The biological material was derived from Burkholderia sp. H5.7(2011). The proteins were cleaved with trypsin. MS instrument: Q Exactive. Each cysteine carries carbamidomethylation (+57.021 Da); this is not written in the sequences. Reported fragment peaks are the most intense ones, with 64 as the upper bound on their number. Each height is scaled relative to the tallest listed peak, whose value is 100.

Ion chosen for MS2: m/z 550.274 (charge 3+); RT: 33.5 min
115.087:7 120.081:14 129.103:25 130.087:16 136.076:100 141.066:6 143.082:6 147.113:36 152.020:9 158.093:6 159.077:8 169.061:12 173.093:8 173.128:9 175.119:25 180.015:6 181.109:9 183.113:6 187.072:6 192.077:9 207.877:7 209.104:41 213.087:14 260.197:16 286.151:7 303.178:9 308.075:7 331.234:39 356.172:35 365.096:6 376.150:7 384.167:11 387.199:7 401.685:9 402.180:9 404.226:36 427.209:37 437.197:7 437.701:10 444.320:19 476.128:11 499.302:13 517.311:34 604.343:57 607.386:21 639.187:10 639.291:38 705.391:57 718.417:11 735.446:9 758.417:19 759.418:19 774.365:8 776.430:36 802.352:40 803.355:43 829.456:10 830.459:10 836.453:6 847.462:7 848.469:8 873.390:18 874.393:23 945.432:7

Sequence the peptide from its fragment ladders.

The precursor ion at m/z 550.274 carries charge 3+, so its neutral mass is 1647.800 Da.

y series (read from the C-terminus; start 19.018, water plus a proton):
y1 175.119: +156.101 = R
y2 303.178: +128.059 = Q
y3 404.226: +101.048 = T
y4 517.311: +113.085 = L/I
y5 604.343: +87.032 = S
y6 705.391: +101.048 = T
y7 776.430: +71.039 = A
y8 847.462: +71.032 = A
From the final y ion to the whole peptide (MH+): 801.35 = a gap, left open

The b-ion series, read from the N-terminus, with a start of 1.007 (one proton):
b2 209.104: +208.097 = perhaps A + H (order unknown)
b3 356.172: +147.068 = F
b4 427.209: +71.037 = A
b6 639.291: +212.082 = perhaps D + P (order unknown)
b7 802.352: +163.061 = Y
b8 873.390: +71.038 = A

From these steps alone: (208.097 Da)FA(212.082 Da)YAATSLTQR. Leu and Ile weigh the same, so both are written L.

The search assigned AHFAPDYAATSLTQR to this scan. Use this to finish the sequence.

The gap of 208.097 is AH, calculated 208.096.
The gap of 212.082 is PD, calculated 212.080.
The peptide's calculated mass is 1647.801 Da.

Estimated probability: 0.99
Peaks accounted for: 175.119 y1+ | 303.178 y2+ | 404.226 y3+ | 517.311 y4+ | 604.343 y5+ | 705.391 y6+ | 776.430 y7+ | 847.462 y8+ | 209.104 b2+ | 356.172 b3+ | 427.209 b4+ | 639.291 b6+ | 802.352 b7+ | 873.390 b8+ | 437.197 b8++ | 158.093 y1-NH3+ | 286.151 y2-NH3+ | 387.199 y3-NH3+ | 499.302 y4-H2O+ | 758.417 y7-H2O+ | 829.456 y8-H2O+ | 181.109 a2+ | 115.087 int AA-CO | 143.082 int AA | 173.093 int AT | 213.087 int PD | 376.150 int PDY | 120.081 immonium F | 136.076 immonium Y | 830.459 y8-H2O+ M+1